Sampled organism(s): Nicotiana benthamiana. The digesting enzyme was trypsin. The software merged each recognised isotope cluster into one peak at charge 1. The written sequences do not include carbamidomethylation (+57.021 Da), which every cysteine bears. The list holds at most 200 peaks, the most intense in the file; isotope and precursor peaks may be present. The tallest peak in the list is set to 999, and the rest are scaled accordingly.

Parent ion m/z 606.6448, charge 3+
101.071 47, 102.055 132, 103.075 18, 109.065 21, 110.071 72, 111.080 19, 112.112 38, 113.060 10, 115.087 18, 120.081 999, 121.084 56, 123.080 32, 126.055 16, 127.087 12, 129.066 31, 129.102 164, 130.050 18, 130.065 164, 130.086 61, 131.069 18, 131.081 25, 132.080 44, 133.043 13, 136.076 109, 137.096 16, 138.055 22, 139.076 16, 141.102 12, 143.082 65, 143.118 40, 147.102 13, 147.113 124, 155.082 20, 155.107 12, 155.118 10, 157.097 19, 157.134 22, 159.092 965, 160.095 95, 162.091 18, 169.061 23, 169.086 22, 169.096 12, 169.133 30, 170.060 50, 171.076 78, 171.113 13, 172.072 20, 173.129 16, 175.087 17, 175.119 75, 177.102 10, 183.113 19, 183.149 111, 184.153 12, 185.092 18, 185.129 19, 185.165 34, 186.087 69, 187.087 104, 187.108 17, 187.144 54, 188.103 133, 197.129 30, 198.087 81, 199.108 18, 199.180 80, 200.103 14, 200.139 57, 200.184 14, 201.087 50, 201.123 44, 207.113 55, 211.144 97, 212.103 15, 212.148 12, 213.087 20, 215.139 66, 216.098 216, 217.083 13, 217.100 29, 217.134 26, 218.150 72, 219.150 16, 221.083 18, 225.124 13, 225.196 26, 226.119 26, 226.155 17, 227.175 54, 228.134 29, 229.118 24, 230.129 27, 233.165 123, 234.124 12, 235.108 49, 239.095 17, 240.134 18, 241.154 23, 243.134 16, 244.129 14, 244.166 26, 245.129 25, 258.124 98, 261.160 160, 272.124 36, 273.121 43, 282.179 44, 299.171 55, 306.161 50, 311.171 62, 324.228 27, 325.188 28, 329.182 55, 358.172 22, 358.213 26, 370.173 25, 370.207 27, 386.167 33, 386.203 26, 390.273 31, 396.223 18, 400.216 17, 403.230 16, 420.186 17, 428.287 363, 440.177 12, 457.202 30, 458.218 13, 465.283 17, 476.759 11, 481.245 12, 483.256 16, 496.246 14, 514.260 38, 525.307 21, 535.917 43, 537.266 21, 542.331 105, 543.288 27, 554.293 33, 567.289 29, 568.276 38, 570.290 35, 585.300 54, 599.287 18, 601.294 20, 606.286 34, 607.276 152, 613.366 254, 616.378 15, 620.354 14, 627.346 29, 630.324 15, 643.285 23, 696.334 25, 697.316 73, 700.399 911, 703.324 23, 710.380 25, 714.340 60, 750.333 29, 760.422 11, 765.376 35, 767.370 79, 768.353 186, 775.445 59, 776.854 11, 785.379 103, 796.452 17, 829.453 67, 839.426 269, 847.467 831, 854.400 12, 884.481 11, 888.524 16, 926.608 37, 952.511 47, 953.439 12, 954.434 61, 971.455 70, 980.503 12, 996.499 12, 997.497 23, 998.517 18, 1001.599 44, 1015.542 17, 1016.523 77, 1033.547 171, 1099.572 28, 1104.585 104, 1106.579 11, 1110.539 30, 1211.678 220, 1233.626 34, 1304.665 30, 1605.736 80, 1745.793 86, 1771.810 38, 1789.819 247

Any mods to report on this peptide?
No modifications to list.

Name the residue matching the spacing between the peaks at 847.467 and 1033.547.
The peaks are 186.080 apart, matching tryptophan (W) with residue mass 186.079.

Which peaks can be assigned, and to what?
  147.113 y1
  218.150 y2
  428.287 y4
  542.331 y5
  613.366 y6
  700.399 y7
  847.467 y8
  1033.547 y9
  1104.585 y10
  1233.626 y11
  1304.665 y12
  216.098 b2
  329.182 b3
  386.203 b4
  514.260 b5
  585.300 b6
  714.340 b7
  785.379 b8
  971.455 b9
  129.102 y1-H2O
  130.086 y1-NH3
  200.139 y2-H2O
  201.123 y2-NH3
  525.307 y5-NH3
  829.453 y8-H2O
  1015.542 y9-H2O
  1016.523 y9-NH3
  198.087 b2-H2O
  311.171 b3-H2O
  496.246 b5-H2O
  567.289 b6-H2O
  568.276 b6-NH3
  696.334 b7-H2O
  697.316 b7-NH3
  767.370 b8-H2O
  768.353 b8-NH3
  953.439 b9-H2O
  954.434 b9-NH3
  188.103 a2
  143.118 int(IG-CO)
  157.134 int(LA-CO)
  171.113 int(IG)
  183.149 int(PL-CO)
  185.129 int(LA)
  186.087 int(GQ)
  187.144 int(TI-CO)
  197.129 int(TI-H2O)
  200.103 int(QA)
  201.087 int(AE)
  207.113 int(FS-CO)
  211.144 int(PL)
  212.103 int(NP)
  215.139 int(TI)
  230.129 int(AW-CO)
  235.108 int(FS)
  258.124 int(AW)
  272.124 int(AEA)
  273.121 int(SAN)
  282.179 int(PLA)
  299.171 int(IGQ)
  325.188 int(NPL)
  370.173 int(SANP)
  370.207 int(IGQA)
  386.167 int(GQAE)
  396.223 int(ANPL)
  400.216 int(TIGQ)
  420.186 int(FSAN)
  101.071 imm Q
  102.055 imm E
  120.081 imm F
  159.092 imm W
  121.084 imm F iso1
  160.095 imm W iso1
  184.153 int(PL-CO) iso1
  212.148 int(PL) iso1
  217.100 b2 iso1

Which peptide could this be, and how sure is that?
NTIGQAEAWFSANPLAK
Match confidence: 0.99

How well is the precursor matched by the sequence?
Calculation gives m/z 606.6442, hence an error of +1.0 ppm.